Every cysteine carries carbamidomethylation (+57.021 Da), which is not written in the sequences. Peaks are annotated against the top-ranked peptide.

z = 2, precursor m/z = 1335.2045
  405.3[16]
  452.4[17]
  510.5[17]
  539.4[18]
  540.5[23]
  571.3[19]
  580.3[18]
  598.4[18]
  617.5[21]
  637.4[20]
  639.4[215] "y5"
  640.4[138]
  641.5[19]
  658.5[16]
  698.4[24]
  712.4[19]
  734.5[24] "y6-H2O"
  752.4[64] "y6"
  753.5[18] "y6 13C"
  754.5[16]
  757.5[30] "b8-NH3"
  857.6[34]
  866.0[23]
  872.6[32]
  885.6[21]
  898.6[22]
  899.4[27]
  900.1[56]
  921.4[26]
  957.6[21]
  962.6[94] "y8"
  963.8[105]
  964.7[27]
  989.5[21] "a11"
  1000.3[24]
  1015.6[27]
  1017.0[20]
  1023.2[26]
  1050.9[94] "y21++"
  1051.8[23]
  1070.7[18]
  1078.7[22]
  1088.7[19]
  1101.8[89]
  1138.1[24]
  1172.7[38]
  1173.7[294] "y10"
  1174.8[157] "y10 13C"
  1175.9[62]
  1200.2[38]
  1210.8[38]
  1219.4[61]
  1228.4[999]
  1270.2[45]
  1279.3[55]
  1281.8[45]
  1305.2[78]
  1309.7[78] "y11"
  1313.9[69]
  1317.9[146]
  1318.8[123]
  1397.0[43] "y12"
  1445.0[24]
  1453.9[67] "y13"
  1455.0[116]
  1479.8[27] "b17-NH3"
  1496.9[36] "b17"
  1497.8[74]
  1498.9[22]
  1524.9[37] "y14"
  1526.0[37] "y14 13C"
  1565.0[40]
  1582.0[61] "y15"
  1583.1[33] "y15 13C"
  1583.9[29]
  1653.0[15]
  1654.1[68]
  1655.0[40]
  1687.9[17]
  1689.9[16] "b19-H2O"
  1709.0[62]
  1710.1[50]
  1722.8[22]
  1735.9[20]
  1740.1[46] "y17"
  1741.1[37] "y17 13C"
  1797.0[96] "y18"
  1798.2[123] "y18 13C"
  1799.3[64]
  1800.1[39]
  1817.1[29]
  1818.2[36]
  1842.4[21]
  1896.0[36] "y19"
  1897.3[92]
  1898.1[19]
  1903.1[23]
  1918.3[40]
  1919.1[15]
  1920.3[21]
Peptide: NTPGVTGFVGSAGAGSK[+8.0142]PNPLLPEEVR[+10.0083] (almost certain, 99%)
Calculated monoisotopic mass: 2668.3939 Da
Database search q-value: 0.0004
Source protein: Transcription termination/antitermination protein NusG (nusG, P0C1S3)
Species: Staphylococcus aureus
Precursor neutral mass: 2668.394 Da
Stretches of unproven order: N1-T6, G7-F8, S11-A12, P18-N19, P20-L21, P23-R27

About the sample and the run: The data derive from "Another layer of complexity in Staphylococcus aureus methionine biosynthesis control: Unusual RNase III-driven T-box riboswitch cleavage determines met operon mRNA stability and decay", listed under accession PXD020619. The sample was prepared from Staphylococcus aureus subsp. aureus str. Newman. Sample details: strain: Newman; material: cells; medium: chemically defined medium without methionine; treatment: methionine addition after methionine deprivation; dose: 10 mM methionine. The peptides result from digestion with trypsin. Expect fragment mass errors of up to 0.5 m/z.